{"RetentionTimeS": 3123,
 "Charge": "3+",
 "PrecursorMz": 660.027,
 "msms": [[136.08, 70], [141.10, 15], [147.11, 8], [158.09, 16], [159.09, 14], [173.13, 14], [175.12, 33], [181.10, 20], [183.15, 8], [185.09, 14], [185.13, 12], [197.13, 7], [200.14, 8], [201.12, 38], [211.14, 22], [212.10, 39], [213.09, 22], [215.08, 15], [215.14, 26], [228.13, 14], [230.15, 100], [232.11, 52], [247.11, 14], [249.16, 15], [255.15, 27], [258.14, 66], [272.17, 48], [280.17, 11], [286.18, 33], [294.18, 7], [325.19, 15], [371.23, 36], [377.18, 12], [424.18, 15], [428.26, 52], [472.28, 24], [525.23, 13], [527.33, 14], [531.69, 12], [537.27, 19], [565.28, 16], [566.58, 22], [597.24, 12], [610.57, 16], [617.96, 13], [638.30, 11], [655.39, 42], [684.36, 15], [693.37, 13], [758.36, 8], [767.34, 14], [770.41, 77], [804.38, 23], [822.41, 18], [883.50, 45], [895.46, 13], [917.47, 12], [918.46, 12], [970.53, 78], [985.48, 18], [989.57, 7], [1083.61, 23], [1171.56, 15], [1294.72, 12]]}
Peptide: (cam)-TVITPDPNLSIDQVGVPR, probability 70%
Precursor neutral mass: 1977.059 Da
Fragment ions: y1-NH3+ at 158.09 | LS-CO internal at 173.13 | y1+ at 175.12 | PD-CO internal at 185.09 | VP internal at 197.13 | NL-CO internal at 200.14 | LS internal at 201.12 | PN internal at 212.10 | PD internal at 213.09 | IT internal at 215.14 | NL internal at 228.13 | a2+ at 230.15 | y2-NH3+ at 255.15 | b2+ at 258.14 | y2+ at 272.17 | PNL internal at 325.19 | b3+ at 371.23 | PDPN internal at 424.18 | y4+ at 428.26 | b4+ at 472.28 | y5+ at 527.33 | PDPNL internal at 537.27 | y6+ at 655.39 | b6+ at 684.36 | y7+ at 770.41 | y8+ at 883.50 | b8+ at 895.46 | y9+ at 970.53 | y10+ at 1083.61 | y12+ at 1294.72

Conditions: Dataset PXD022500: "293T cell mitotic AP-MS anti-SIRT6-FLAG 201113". Species of origin: Homo sapiens. Recorded for this sample: strain: HEK293T; material: cells; treatment: paclitaxel (mitotic arrest); time: mitosis; medium: DMEM with 10% fetal bovine serum; extract: anti-FLAG immunoprecipitation, in-gel digest. The peptides come from proteins digested with trypsin. Instrument and fragmentation method: Q Exactive HF, HCD.